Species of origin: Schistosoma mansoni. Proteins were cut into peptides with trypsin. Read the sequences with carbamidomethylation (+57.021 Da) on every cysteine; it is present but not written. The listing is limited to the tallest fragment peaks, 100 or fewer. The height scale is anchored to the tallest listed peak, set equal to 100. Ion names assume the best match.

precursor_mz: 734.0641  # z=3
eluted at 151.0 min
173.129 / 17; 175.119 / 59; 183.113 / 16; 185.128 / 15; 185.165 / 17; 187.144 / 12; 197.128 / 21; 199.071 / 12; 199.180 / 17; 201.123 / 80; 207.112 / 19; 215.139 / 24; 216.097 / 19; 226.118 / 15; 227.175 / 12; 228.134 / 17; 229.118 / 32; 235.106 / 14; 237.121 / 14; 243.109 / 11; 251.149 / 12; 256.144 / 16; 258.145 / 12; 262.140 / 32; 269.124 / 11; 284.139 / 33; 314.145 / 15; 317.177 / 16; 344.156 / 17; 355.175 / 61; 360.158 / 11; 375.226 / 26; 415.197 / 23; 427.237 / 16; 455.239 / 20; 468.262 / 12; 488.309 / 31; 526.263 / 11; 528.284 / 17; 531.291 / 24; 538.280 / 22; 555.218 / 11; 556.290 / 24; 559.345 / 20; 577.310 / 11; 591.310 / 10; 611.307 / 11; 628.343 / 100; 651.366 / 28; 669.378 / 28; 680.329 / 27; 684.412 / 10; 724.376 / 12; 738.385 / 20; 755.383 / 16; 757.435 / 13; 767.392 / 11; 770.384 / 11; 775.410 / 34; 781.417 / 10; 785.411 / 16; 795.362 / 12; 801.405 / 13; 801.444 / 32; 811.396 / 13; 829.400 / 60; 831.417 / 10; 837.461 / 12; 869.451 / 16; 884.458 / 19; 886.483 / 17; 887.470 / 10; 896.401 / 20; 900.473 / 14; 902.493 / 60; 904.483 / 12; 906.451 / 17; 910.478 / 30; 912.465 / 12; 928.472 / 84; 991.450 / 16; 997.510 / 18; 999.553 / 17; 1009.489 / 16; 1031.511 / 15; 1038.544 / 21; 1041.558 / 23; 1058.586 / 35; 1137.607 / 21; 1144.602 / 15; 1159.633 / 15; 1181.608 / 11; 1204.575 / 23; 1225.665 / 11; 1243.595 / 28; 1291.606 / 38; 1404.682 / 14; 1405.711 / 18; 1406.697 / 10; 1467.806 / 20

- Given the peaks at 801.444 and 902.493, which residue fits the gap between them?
  The interval measures 101.049 and matches threonine (T), residue mass 101.048.

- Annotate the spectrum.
  258.145	int(TGV)
262.140	y2+
314.145	int(NQA)
344.156	int(TNQ)
375.226	y3+
415.197	int(TNQA)
455.239	b4+
488.309	y4+
538.280	b5-H2O+
556.290	b5+
559.345	y5+
591.310	b11-H2O++
628.343	y12-NH3++
651.366	b6-H2O+
669.378	b6+
801.405	a7+
801.444	y7+
811.396	b7-H2O+
829.400	b7+
900.473	a8+
902.493	y8+
904.483	b17-H2O++
928.472	b8+
1041.558	b9+
1058.586	y10+
1159.633	y11+
1181.608	b11-H2O+

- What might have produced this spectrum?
  FGLHTICVLTGVTNQALIDK - secure, 99%